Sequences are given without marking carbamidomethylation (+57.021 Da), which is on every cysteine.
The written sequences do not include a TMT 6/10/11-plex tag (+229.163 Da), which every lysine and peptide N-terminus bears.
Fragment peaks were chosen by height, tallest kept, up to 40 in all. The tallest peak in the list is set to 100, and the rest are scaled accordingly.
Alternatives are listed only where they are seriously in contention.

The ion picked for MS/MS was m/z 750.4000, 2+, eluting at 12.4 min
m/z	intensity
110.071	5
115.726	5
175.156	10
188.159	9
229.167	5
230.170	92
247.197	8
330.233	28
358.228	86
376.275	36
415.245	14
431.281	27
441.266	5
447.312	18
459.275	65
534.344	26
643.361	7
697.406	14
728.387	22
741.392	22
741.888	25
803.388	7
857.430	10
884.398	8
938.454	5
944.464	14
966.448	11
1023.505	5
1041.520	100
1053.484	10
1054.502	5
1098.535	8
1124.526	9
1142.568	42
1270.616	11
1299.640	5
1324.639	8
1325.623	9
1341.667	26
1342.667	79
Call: QTPSCYSAK (0.99)
Chemical formula: C59[13C]8H108N14[15N]2O20S; Theoretical neutral mass: 1498.7856 Da; Precursor mass error: -0.1 ppm; Share of listed intensity explained: 74%; Cleavages seen: 8 of 8; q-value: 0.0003; Observed mass: 1498.785 Da; Order not shown by the fragments: none
Annotation:
376.28: y(1) +K
447.31: y(2) +A
534.34: y(3) +S
697.41: y(4) +Y
857.43: y(5) +C
944.46: y(6) +S
1041.52: y(7) +P
1142.57: y(8) +T
358.23: b(1) +Q
459.28: b(2) +T
643.36: b(4) +PS
803.39: b(5) +C
966.45: b(6) +Y
1053.48: b(7) +S
1124.53: b(8) +A
1023.51: y(7)-H2O
441.27: b(2)-H2O
330.23: a(1)
431.28: a(2)
938.45: a(6)
741.39: p-H2O^2+
741.89: p-NH3^2+
230.17: intact tag

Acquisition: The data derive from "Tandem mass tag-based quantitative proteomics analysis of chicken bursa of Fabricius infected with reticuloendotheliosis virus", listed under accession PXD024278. Sample origin: Gallus gallus. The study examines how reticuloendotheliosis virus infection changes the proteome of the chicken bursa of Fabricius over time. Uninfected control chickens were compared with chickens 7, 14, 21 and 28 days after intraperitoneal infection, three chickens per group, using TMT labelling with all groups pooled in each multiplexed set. Conditions of this sample: strain: specific-pathogen-free chicken; material: bursa of Fabricius; fraction: 5. Protein digestion was performed with trypsin. Which instrument and fragmentation? Q Exactive Plus and HCD.